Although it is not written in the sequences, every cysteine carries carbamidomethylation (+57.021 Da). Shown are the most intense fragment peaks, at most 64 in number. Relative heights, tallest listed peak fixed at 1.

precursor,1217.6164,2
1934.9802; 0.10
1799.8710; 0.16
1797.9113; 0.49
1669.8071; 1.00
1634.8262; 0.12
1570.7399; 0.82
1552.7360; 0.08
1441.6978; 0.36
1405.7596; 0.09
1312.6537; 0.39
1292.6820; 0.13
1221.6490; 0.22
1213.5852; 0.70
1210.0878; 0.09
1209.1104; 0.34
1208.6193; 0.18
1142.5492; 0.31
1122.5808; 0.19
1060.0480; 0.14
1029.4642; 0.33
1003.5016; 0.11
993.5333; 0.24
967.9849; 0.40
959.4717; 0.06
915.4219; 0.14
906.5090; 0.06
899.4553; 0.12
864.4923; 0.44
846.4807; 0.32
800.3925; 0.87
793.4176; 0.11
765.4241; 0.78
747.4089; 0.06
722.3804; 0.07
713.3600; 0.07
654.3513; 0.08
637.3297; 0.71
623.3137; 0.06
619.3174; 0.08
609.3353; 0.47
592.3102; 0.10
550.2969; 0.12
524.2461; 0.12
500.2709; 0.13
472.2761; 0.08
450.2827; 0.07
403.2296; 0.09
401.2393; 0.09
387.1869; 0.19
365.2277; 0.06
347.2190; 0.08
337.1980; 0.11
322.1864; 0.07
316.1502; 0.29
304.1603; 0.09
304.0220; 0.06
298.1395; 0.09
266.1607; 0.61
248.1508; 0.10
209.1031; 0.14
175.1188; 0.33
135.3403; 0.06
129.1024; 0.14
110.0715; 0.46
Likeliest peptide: LSDLAHKVEEVALNDSYFVER (99%)
Monoisotopic mass: 2433.2176 Da; Precursor mass error: +0.3 ppm; Matched intensity: 90%; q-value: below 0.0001; Organism: Helicobacter cinaedi; Observed mass: 2433.218 Da; Residues the ladder does not order: L1-D3
Fragment ions: 110.0715 [imm H] | 175.1188 [y1] | 209.1031 [internal AH] | 266.1607 [internal HK] | 298.1395 [b3-H2O] | 304.1603 [y2] | 316.1502 [b3] | 322.1864 [internal LAH] | 337.1980 [internal AHK] | 365.2277 [internal HKV] | 387.1869 [internal SDLA] | 403.2296 [y3] | 450.2827 [internal LAHK] | 472.2761 [a5] | 500.2709 [b5] | 550.2969 [y4] | 609.3353 [a6] | 619.3174 [b6-H2O] | 637.3297 [b6] | 713.3600 [y5] | 747.4089 [b7-H2O] | 765.4241 [b7] | 800.3925 [y6] | 846.4807 [b8-H2O] | 864.4923 [b8] | 899.4553 [y15++] | 915.4219 [y7] | 959.4717 [y16-NH3++] | 967.9849 [y16++] | 993.5333 [b9] | 1003.5016 [y17++] | 1029.4642 [y8] | 1060.0480 [y18++] | 1122.5808 [b10] | 1142.5492 [y9] | 1208.6193 [precursor-H2O++] | 1209.1104 [precursor-NH3++] | 1213.5852 [y10] | 1221.6490 [b11] | 1292.6820 [b12] | 1312.6537 [y11] | 1405.7596 [b13] | 1441.6978 [y12] | 1552.7360 [y13-H2O] | 1570.7399 [y13] | 1634.8262 [b15] | 1669.8071 [y14] | 1797.9113 [y15]

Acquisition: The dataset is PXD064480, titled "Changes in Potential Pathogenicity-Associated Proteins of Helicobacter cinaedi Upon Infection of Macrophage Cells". The origin of the sample is Helicobacter cinaedi CCUG 18818 = ATCC BAA-847. Sample conditions: strain: ATCC BAA-847. Protease for the digest: trypsin. Instrument used: Q Exactive HF.